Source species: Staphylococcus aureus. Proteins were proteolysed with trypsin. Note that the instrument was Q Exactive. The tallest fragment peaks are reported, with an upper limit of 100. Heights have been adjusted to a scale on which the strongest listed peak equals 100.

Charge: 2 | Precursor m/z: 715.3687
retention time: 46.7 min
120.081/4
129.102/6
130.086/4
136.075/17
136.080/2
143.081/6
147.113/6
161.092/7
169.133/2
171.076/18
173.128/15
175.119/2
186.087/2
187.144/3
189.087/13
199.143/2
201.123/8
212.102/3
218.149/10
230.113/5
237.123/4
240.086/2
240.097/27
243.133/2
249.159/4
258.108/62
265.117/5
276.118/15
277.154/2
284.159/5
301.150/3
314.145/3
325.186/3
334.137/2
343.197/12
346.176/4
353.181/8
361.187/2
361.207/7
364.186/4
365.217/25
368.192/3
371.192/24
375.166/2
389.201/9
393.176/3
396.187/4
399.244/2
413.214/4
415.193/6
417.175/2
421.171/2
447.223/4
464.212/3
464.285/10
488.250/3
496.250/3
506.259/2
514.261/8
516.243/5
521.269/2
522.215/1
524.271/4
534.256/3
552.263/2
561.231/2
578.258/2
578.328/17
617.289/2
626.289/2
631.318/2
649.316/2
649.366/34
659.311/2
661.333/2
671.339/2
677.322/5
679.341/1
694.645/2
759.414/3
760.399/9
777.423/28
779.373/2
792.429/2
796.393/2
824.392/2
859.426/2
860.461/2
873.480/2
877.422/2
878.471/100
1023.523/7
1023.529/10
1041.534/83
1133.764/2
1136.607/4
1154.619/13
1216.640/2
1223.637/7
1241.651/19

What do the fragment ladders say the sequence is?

A neutral mass of 1428.723 Da follows from the precursor at m/z 715.3687 with charge 2+.

y series (read from the C-terminus; start 19.018, water plus a proton):
y1 147.113: +128.095 = K
y2 218.149: +71.036 = A
y3 365.217: +147.068 = F
y4 464.285: +99.068 = V
y5 578.328: +114.043 = N
y6 649.366: +71.038 = A
y7 777.423: +128.057 = Q
y8 878.471: +101.048 = T
y9 1041.534: +163.063 = Y
y10 1154.619: +113.085 = L/I
y11 1241.651: +87.032 = S
Beyond the last y ion, up to the whole peptide (MH+): 188.08 = maybe G + M, or S + T; order not shown

Starting from a proton (1.007), the b series reads from the N-terminus:
b2 189.087: +188.080 = maybe G + M, or S + T; order not shown
b3 276.118: +87.031 = S
b4 389.201: +113.083 = L/I
b5 552.263: +163.062 = Y

The steps fix [188.080 Da]SLYTQANVFAK, where a mass stands for residues that they leave open. L = Leu or Ile.

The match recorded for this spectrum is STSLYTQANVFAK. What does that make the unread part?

188.080 = ST (calculated 188.080)
Calculated mass 1428.725 Da; observed 1428.723 Da.

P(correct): 0.99
Peak annotations: 147.113 (y1), 218.149 (y2), 365.217 (y3), 464.285 (y4), 578.328 (y5), 649.366 (y6), 325.186 (y6++), 777.423 (y7), 878.471 (y8), 1041.534 (y9), 521.269 (y9++), 1154.619 (y10), 1241.651 (y11), 189.087 (b2), 276.118 (b3), 389.201 (b4), 552.263 (b5), 129.102 (y1-H2O), 130.086 (y1-NH3), 201.123 (y2-NH3), 760.399 (y7-NH3), 860.461 (y8-H2O), 1023.529 (y9-H2O), 1136.607 (y10-H2O), 1223.637 (y11-H2O), 171.076 (b2-H2O), 258.108 (b3-H2O), 371.192 (b4-H2O), 534.256 (b5-H2O), 161.092 (a2), 361.207 (a4), 524.271 (a5), 186.087 (internal AN), 212.102 (internal TQ-H2O), 230.113 (internal TQ), 237.123 (internal YT-CO), 249.159 (internal LY-CO), 265.117 (internal YT), 277.154 (internal LY), 301.150 (internal TQA), 314.145 (internal QAN), 346.176 (internal SLY-H2O), 361.187 (internal NVF), 364.186 (internal SLY), 375.166 (internal YTQ-H2O), 393.176 (internal YTQ), 413.214 (internal QANV), 415.193 (internal TQAN), 464.212 (internal YTQA), 506.259 (internal LYTQ), 120.081 (immonium F), 136.075 (immonium Y)